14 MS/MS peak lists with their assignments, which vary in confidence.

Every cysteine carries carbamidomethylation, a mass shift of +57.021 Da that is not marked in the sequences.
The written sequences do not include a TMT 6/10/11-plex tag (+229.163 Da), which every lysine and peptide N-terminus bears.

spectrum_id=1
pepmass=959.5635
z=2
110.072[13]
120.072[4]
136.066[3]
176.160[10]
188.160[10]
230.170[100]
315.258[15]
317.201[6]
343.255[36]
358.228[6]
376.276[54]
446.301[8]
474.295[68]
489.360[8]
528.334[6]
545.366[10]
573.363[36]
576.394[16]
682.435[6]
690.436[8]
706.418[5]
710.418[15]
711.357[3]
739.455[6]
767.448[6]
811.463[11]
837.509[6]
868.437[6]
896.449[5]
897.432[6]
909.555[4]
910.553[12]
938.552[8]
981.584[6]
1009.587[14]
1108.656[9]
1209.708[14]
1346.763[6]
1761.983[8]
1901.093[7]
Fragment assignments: no assignments
Possible sequences: unknown
Observed mass: 1917.112 Da

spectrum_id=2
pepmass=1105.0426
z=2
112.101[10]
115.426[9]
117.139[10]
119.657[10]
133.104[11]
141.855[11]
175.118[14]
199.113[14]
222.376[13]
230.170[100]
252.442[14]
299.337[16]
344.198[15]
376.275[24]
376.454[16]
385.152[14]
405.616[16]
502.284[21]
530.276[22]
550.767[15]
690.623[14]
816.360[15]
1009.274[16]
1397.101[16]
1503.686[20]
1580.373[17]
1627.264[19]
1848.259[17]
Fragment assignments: no assignments
Possible sequences: unidentified
Observed mass: 2208.071 Da

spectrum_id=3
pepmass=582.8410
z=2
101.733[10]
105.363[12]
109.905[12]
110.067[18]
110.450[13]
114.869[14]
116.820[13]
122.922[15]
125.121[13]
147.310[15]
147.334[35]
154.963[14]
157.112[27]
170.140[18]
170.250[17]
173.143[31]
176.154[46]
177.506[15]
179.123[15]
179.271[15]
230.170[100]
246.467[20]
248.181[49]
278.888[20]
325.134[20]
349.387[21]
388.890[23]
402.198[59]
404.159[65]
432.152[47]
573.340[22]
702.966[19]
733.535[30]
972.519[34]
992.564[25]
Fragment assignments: no assignments
Possible sequences: unknown
Observed mass: 1163.667 Da

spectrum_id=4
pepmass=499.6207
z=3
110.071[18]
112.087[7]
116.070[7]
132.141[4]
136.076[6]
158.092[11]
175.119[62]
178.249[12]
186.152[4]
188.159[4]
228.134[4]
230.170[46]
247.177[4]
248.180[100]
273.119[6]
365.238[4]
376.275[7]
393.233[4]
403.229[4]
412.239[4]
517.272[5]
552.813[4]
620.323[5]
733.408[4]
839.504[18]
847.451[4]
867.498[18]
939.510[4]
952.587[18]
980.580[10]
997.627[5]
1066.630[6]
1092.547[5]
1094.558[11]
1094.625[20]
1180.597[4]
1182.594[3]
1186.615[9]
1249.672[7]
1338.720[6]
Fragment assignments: no assignments
Possible sequences: not identified
Observed mass: 1495.840 Da

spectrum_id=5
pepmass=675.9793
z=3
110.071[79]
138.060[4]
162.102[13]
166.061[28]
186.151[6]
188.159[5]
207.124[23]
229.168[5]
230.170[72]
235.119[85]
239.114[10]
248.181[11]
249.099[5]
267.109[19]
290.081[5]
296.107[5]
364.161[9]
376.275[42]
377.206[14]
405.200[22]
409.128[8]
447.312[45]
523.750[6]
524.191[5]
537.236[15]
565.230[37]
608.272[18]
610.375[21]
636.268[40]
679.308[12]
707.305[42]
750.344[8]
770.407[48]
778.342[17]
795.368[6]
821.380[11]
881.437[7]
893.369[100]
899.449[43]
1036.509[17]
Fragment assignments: no assignments
Possible sequences: no reliable match
Observed mass: 2024.916 Da

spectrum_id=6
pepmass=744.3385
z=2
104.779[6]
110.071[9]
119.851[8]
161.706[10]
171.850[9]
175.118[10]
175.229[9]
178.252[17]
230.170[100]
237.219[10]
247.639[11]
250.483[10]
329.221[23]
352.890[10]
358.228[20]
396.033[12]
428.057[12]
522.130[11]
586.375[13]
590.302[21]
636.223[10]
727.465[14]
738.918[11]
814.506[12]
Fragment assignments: no assignments
Possible sequences: no peptide assigned
Observed mass: 1486.662 Da

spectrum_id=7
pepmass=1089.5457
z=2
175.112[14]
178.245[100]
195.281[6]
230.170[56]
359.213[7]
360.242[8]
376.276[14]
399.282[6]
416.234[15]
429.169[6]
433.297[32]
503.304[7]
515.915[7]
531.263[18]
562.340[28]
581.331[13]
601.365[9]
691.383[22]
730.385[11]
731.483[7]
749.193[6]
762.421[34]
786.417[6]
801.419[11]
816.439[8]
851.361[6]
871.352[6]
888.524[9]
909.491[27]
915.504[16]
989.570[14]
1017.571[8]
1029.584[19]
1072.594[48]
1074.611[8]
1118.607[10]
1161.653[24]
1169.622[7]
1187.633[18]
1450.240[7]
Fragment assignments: no assignments
Possible sequences: no confident match
Observed mass: 2177.077 Da

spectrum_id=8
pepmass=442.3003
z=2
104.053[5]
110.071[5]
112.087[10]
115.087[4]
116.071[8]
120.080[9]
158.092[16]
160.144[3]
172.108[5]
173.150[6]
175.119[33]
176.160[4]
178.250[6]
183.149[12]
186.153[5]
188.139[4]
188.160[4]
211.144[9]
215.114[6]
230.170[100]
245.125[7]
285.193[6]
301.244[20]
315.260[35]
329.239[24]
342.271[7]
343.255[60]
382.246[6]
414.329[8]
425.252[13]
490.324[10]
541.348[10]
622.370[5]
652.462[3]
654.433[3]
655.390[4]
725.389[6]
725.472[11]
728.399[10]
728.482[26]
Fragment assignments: no assignments
Possible sequences: no reliable match
Observed mass: 882.586 Da

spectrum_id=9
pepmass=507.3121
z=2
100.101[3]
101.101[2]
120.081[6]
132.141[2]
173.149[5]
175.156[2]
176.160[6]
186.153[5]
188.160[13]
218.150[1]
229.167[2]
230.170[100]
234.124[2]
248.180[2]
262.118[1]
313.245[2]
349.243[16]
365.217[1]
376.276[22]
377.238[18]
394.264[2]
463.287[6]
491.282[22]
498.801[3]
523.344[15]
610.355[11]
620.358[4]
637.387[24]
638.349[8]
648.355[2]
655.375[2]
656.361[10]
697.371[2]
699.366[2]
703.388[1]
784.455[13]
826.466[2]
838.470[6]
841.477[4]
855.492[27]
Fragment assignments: no assignments
Possible sequences: unassigned
Observed mass: 1012.610 Da

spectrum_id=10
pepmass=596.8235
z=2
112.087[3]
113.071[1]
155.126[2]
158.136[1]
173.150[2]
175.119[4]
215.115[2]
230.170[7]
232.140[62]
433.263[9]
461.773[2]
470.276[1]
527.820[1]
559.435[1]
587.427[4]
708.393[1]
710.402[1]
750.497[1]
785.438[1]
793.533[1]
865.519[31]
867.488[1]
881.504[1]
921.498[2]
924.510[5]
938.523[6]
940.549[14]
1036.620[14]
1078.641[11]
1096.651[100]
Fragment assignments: no assignments
Possible sequences: no reliable match
Observed mass: 1191.632 Da

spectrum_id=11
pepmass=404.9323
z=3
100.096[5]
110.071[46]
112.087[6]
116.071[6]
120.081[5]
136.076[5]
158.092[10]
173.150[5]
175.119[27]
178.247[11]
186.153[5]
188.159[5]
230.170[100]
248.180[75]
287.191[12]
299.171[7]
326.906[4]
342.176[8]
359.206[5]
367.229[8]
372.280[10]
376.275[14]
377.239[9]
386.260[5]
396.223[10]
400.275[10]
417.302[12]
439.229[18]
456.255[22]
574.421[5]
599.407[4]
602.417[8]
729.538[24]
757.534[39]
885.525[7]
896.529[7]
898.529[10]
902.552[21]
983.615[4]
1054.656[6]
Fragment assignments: y1 at 175.119; y3 at 359.206; y4 at 456.255; b1 at 287.191; b2 at 400.275; b3 at 757.534; y1-NH3 at 158.092; y3-NH3 at 342.176; y4-NH3 at 439.229; a2 at 372.280; a3 at 729.538; imm. R-NH3 at 112.087; intact tag at 230.170
Possible sequences:
- GLKPPSR 0.85
Modified residues: only the fixed ones
Elemental formula: C49[13C]8H99N13[15N]2O13
Calculated monoisotopic mass: 1211.7756 Da
Precursor mass error: -0.4 ppm
Cleavages seen: 5 of 6
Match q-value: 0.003
Source protein: Cilia- and flagella-associated protein 410 (CFAP410, O43822)
Observed mass: 1211.775 Da

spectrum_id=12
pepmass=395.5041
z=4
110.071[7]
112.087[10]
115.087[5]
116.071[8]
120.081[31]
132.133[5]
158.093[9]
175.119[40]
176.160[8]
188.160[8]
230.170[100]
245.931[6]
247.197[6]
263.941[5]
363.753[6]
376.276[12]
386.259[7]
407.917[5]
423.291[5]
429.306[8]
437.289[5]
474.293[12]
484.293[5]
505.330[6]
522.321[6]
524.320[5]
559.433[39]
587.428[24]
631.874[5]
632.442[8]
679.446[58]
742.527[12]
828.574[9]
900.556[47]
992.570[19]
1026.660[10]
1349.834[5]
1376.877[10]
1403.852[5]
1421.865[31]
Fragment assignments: y1 at 175.119; y3 at 679.446; y6 at 992.570; b1 at 587.428; b4 at 900.556; b5²⁺ at 524.320; y1-NH3 at 158.093; a1 at 559.433; FK internal at 505.330; imm. R-NH3 at 112.087; imm. F at 120.081; intact tag at 230.170
Possible sequences:
- KPTDFKR 0.70
Observed mass: 1577.987 Da

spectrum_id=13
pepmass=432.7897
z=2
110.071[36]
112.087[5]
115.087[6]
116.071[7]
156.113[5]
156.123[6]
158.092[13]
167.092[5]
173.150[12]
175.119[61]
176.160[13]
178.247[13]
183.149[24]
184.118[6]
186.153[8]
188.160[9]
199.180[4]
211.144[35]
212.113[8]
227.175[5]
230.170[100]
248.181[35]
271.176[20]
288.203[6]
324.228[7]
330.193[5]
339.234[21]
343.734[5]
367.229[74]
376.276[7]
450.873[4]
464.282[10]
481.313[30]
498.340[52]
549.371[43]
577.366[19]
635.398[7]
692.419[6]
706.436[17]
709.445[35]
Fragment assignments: no assignments
Possible sequences: not identified
Observed mass: 863.565 Da

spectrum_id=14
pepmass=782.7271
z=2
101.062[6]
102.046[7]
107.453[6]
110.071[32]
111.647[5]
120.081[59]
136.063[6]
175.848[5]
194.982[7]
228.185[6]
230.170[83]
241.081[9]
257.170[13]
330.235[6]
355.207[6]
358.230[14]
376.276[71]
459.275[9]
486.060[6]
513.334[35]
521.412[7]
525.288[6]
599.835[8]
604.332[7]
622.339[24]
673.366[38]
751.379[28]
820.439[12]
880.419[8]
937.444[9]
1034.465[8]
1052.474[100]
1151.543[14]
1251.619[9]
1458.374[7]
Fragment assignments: no assignments
Possible sequences: no confident match
Observed mass: 1563.440 Da

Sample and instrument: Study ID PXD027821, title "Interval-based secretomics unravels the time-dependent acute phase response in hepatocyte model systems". Material from Homo sapiens was analysed. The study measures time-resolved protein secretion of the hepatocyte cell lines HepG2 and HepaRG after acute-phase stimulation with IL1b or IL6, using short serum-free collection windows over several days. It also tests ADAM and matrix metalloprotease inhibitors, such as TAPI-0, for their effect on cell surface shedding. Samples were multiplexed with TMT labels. Cleavage enzyme: trypsin. Instrument for these spectra: Q Exactive.